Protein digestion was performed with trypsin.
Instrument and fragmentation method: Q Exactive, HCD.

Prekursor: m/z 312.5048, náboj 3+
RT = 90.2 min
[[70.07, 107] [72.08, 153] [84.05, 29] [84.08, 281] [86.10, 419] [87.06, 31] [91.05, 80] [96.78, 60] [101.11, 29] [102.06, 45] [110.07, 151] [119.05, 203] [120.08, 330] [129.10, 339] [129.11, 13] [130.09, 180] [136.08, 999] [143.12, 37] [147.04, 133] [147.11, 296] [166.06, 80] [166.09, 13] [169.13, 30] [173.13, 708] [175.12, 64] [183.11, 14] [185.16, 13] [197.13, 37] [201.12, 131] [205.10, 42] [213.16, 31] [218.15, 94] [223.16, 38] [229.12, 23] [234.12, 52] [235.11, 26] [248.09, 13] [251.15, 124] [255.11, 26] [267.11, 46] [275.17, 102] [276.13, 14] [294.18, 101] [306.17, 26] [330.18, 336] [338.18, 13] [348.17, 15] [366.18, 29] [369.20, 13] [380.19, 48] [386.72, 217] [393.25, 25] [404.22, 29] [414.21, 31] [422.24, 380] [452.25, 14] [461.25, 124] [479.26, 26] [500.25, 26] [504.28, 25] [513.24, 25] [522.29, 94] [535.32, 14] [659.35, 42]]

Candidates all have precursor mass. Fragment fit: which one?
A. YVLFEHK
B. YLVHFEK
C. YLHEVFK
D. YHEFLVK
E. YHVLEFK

Candidate C: YLHEVFK. Matching b and y ions: 2 for A, 4 for B, 9 for C, 2 for D and 3 for E.

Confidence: high, 99%
Identified fragments: y_1+ = 147.11; y_2+ = 294.18; y_3+ = 393.25; y_3++ = 197.13; y_4+ = 522.29; y_5+ = 659.35; y_5++ = 330.18; y_6++ = 386.72; b_3+ = 414.21; y_1-H2O+ = 129.10; y_1-NH3+ = 130.09; y_4-H2O+ = 504.28; int. EV-CO = 201.12; int. LH-CO = 223.16; int. EV = 229.12; int. LH = 251.15; int. HE = 267.11; int. HEV-H2O = 348.17; int. HEV = 366.18; int. LHE = 380.19; int. LHEV = 479.26; int. HEVF = 513.24; Imm-V = 72.08; Imm-E-H2O = 84.05; Imm-K-NH3 = 84.08; Imm-L/I = 86.10; Imm-K = 101.11; Imm-E = 102.06; Imm-H = 110.07; Imm-F = 120.08; Imm-Y = 136.08